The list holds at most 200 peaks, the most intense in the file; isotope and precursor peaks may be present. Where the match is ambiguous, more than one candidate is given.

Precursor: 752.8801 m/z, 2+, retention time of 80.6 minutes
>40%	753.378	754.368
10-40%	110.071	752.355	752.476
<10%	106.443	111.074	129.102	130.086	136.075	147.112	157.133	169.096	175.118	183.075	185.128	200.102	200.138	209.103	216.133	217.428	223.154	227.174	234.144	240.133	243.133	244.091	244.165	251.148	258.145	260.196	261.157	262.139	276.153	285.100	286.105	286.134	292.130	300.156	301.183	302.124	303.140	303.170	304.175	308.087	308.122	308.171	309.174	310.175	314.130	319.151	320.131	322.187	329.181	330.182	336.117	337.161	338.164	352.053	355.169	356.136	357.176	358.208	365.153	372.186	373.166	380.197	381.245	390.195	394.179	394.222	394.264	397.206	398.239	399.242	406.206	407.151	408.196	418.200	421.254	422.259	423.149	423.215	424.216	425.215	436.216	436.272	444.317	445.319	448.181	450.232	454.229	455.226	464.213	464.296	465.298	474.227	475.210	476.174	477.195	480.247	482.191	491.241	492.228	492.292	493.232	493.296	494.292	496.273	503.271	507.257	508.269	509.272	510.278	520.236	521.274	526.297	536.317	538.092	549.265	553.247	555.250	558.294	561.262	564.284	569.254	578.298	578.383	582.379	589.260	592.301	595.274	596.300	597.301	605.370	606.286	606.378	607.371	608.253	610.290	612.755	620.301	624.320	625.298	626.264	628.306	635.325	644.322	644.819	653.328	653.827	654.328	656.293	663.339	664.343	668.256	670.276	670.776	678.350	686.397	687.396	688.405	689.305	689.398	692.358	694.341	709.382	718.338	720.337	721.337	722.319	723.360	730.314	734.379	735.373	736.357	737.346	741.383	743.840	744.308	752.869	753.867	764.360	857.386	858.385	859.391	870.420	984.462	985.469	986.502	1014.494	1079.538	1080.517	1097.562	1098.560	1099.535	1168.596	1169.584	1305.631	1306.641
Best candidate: AQHALNELHTQDK - 0.99
Modifications: none; Molecular formula: C63H101N21O22; Calculated mass: 1503.7430 Da; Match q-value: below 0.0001; Species: Danio rerio; Order taken from the database: A1-Q2
Explained peaks:
  110.071 imm H
  111.074 imm H M+1
  129.102 y1-H2O
  130.086 y1-NH3
  147.112 y1
  183.075 b2-NH3
  200.102 b2
  262.139 y2
  319.151 b3-H2O
  320.131 b3-NH3
  322.187 internal HAL
  337.161 b3
  338.164 b3 M+1
  357.176 internal LNE
  372.186 y3-H2O
  373.166 y3-NH3
  390.195 y3
  408.196 b4
  491.241 y4
  503.271 b5-H2O
  521.274 b5
  549.265 b10-H2O^2
  610.290 y5-H2O
  628.306 y5
  635.325 b6
  644.322 y11-H2O^2
  644.819 y11-NH3^2
  653.328 y11^2
  653.827 y11^2 M+1
  654.328 y11^2 M+2
  741.383 y6
  764.360 b7
  870.420 y7
  984.462 y8
  985.469 y8 M+1
  1014.494 b9
  1079.538 y9-H2O
  1080.517 y9-NH3
  1097.562 y9
  1098.560 y9 M+1
  1168.596 y10
  1305.631 y11
  1306.641 y11 M+1

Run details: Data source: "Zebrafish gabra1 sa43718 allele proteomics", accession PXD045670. Organism(s): Danio rerio. The proteins were cleaved with trypsin. The spectra were recorded on Q Exactive.